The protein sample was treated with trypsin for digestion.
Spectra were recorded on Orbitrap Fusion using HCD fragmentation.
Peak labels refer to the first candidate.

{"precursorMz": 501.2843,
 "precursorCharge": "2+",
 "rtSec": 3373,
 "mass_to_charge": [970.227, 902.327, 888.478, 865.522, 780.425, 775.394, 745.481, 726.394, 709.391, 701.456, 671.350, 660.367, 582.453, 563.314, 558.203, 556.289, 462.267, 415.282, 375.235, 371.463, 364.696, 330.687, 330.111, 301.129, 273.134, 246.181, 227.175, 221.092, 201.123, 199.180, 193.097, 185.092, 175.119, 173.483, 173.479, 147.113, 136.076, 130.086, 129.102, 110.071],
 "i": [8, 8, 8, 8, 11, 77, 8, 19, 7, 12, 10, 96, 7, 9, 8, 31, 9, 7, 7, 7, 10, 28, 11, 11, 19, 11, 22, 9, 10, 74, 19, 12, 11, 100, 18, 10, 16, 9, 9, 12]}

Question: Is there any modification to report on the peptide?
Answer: Nope.

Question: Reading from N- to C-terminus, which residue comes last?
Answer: Arginine, written R.

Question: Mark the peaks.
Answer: y1 +R at 175.12, y3 +VT at 375.24, y4 +S at 462.27, y5 +T at 563.31, y6 +P at 660.37, y6++ at 330.69, y7 +D at 775.39, y8 +I at 888.48, b2 +LI at 227.18, a2 at 199.18, VT internal at 201.12

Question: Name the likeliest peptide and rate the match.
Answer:
1) LIDPTSVTR: very high

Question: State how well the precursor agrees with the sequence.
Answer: That is an error of -1.3 ppm, since the calculated m/z is 501.2849.

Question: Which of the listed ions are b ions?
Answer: b2.

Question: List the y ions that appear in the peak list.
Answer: y1, y3, y4, y5, y6, y7 and y8.